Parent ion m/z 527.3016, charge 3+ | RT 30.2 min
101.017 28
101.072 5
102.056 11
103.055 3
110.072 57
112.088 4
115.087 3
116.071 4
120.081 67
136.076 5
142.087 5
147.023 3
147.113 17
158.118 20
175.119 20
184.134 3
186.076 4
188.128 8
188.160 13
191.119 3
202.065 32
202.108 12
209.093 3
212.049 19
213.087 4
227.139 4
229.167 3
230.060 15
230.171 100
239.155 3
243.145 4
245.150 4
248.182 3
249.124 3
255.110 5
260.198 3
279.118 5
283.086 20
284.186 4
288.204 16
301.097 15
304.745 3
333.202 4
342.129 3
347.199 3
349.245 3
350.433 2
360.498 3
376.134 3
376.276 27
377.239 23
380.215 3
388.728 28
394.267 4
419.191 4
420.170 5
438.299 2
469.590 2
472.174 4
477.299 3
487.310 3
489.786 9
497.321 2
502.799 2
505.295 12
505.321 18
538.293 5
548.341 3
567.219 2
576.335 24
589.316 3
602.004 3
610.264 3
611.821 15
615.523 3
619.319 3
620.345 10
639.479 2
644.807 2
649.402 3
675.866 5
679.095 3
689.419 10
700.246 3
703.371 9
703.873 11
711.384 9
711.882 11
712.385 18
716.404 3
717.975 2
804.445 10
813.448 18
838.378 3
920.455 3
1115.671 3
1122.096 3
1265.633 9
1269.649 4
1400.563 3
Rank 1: (+229.16)-FQALDRDEK(+229.16), very high
Chemical formula: C64[13C]8H116N16[15N]2O21
Monoisotopic mass: 1578.8772 Da
Precursor error: +3.7 ppm
Matched intensity: 39%
Protein's organism: Mus musculus
Order not fixed by the main ion series: none
Fragment annotation: 101.072 imm Q | 102.056 imm E | 112.088 imm R-NH3 | 120.081 imm F | 230.171 tag ion | 349.245 a1 | 376.276 y1 | 377.239 b1 | 380.215 y4-NH3 2+ | 388.728 y4 2+ | 477.299 a2 | 487.310 y2-H2O | 505.295 b2 | 505.321 y2 | 538.293 b7 2+ | 548.341 a3 | 576.335 b3 | 620.345 y3 | 689.419 b4 | 804.445 b5

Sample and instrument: The sample was obtained from Mus musculus. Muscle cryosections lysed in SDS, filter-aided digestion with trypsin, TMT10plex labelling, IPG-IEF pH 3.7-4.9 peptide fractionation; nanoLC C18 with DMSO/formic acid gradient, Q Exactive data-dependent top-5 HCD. Recorded for this sample: strain: C57BL/6 background; material: tibialis anterior muscle; health: mixed: healthy and Duchenne muscular dystrophy models; time: 80 weeks of age; multiplexed genotypes: wild type, mdx, mdx52 (3 mice each); fraction: IEF fraction 61. Protein digestion was performed with trypsin. Note that the data were acquired on Q Exactive with HCD fragmentation.